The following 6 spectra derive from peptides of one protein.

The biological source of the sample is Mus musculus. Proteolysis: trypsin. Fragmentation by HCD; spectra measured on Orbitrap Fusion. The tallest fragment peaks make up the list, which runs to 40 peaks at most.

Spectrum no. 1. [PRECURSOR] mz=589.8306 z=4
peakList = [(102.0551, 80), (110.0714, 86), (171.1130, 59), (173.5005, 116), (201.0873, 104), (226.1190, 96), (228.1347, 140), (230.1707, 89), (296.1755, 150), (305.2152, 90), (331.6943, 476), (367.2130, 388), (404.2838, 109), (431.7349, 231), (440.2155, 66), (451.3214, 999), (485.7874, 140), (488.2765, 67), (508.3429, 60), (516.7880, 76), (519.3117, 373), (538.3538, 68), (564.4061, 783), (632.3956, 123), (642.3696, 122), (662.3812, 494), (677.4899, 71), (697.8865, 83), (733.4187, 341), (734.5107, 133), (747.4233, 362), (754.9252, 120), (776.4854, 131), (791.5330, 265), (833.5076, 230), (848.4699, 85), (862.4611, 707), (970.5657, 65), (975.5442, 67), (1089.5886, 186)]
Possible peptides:
#1 [TMTpro]-VDIDTPQVDVHGPDLK[TMTpro] (99%)
Fragment assignments: 110.0714 H immonium, 226.1190 int. PQ, 228.1347 int. QV, 305.2152 intact tag, 404.2838 b1, 440.2155 int. PQVD, 451.3214 y1, 485.7874 y6++, 519.3117 b2, 564.4061 y2, 632.3956 b3, 642.3696 y9++, 697.8865 y10-NH3++, 747.4233 b4, 754.9252 y11++, 776.4854 y4, 833.5076 y5, 848.4699 b5, 970.5657 y6
Probable second peptide in the scan: [TMTpro]-TGQAAELGGLLK[TMTpro] (3+, m/z 589.36): 662.3812 b4, 677.4899 y3, 733.4187 b5, 734.5107 y4, 791.5330 y5, 862.4611 b6, 975.5442 b7, 1089.5886 b9

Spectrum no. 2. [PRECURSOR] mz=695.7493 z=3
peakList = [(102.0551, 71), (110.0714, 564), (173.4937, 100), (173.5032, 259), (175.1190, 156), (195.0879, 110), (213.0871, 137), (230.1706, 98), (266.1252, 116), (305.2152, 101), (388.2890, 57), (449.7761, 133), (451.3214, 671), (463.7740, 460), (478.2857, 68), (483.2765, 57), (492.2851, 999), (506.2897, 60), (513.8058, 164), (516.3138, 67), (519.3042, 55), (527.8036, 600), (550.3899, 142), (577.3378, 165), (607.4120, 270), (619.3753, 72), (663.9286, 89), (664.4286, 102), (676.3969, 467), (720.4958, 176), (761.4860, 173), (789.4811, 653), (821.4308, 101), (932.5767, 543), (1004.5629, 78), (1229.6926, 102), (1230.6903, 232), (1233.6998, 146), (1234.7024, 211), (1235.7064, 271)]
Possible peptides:
#1 [TMTpro]-GSGLGLHGAVPDIGVK[TMTpro] (99%)
Fragment assignments: 110.0714 H immonium, 195.0879 int. HG, 213.0871 int. PD, 266.1252 int. HGA, 305.2152 intact tag, 451.3214 y1, 463.7740 b7++, 483.2765 b8-H2O++, 492.2851 b8++, 506.2897 b3, 527.8036 b9++, 550.3899 y2, 577.3378 b10++, 607.4120 y3, 619.3753 b4, 676.3969 b5, 720.4958 y4, 761.4860 a6, 789.4811 b6, 932.5767 y6

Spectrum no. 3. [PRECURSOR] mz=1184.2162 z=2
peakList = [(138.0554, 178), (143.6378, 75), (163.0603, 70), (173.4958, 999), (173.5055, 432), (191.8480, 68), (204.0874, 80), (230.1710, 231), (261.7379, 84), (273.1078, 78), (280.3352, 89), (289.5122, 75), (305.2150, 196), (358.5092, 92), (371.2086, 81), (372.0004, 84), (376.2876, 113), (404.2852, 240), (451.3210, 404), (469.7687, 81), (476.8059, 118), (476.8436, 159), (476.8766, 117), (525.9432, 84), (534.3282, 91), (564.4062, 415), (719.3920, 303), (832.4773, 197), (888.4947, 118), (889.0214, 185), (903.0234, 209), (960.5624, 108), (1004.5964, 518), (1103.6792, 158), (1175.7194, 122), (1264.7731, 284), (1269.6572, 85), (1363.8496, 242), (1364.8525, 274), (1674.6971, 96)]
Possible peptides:
#1 [TMTpro]-VEGEIK[TMTpro]VPEVDIK[TMTpro] (99%)
Fragment assignments: 305.2150 intact tag, 376.2876 a1, 404.2852 b1, 451.3210 y1, 564.4062 y2, 719.3920 b4, 832.4773 b5, 1004.5964 y6, 1175.7194 p-NH3++, 1264.7731 b6, 1363.8496 b7, 1364.8525 b7 13C

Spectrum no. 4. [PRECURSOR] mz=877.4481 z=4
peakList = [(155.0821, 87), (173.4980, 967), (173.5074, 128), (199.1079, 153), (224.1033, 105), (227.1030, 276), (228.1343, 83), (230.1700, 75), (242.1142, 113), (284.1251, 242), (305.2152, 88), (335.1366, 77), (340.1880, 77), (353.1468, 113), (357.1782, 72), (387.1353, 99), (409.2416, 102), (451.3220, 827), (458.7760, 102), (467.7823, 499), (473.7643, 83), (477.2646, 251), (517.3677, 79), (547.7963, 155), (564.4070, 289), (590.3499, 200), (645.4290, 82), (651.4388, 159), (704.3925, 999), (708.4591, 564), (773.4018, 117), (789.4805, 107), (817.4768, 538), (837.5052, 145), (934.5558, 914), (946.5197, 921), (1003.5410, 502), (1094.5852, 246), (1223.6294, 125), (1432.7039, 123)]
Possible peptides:
#1 [TMTpro]-GDINIEGPSMNIEGPELNVEC[Carbamidomethyl]PEGSLK[TMTpro] (99%)
Fragment assignments: 155.0821 int. GP, 199.1079 int. PE-CO, 224.1033 int. GPS-H2O, 227.1030 int. PE, 228.1343 int. IN, 242.1142 int. GPS, 284.1251 int. EGP, 305.2152 intact tag, 340.1880 int. PEL, 357.1782 int. NIE, 387.1353 int. EC[Carbamidomethyl]P, 451.3220 y1, 458.7760 y6-H2O++, 467.7823 y6++, 477.2646 b2, 547.7963 y7++, 564.4070 y2, 590.3499 b3, 651.4388 y3, 704.3925 b4, 708.4591 y4, 789.4805 a5, 817.4768 b5, 837.5052 y5, 934.5558 y6, 946.5197 b6, 1003.5410 b7, 1094.5852 y7, 1223.6294 y8, 1432.7039 b11

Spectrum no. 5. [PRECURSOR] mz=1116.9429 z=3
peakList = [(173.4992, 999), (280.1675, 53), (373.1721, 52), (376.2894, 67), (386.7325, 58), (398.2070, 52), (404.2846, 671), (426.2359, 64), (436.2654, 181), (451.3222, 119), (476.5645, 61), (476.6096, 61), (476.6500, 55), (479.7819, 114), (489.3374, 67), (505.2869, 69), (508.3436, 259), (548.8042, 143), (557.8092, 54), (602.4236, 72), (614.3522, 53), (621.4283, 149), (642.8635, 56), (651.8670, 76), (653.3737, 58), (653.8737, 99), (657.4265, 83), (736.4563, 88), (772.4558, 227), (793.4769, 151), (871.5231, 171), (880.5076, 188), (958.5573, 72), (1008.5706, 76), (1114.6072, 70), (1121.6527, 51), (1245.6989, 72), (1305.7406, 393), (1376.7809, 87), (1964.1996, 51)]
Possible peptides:
#1 [TMTpro]-VPGVDVSSSLGAGSVEVQAPSLQSGDIGK[TMTpro] (99%)
Fragment assignments: 373.1721 int. GSVE, 376.2894 a1, 404.2846 b1, 426.2359 int. PSLQ, 451.3222 y1, 508.3436 y2, 621.4283 y3, 653.3737 y10++, 657.4265 b4, 736.4563 y4, 772.4558 b5, 793.4769 y5, 871.5231 b6, 880.5076 y6, 958.5573 b7, 1008.5706 y7, 1114.6072 b9-H2O, 1121.6527 y8, 1245.6989 b10, 1305.7406 y10, 1376.7809 y11

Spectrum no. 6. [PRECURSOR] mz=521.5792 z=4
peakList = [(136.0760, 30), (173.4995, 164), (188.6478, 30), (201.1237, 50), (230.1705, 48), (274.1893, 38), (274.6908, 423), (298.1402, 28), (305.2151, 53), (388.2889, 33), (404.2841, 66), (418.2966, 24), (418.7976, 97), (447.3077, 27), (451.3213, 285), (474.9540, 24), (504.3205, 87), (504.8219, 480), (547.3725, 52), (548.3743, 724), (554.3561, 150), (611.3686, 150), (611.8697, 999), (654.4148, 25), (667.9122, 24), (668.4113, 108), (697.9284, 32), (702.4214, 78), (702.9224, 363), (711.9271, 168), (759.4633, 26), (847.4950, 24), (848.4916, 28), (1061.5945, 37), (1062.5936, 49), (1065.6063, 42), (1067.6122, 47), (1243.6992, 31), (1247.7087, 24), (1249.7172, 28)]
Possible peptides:
#1 [TMTpro]-VK[TMTpro]GDVDISLPK[TMTpro] (99%)
Fragment assignments: 201.1237 int. IS, 274.6908 y2++, 305.2151 intact tag, 404.2841 b1, 418.7976 b2++, 447.3077 b3++, 451.3213 y1, 504.8219 b4++, 548.3743 y2, 554.3561 b5++, 611.8697 b6++, 668.4113 b7++, 702.9224 b8-H2O++, 711.9271 b8++, 759.4633 b9-H2O++

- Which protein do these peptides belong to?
  AHNAK nucleoprotein (Ahnak, E9Q616).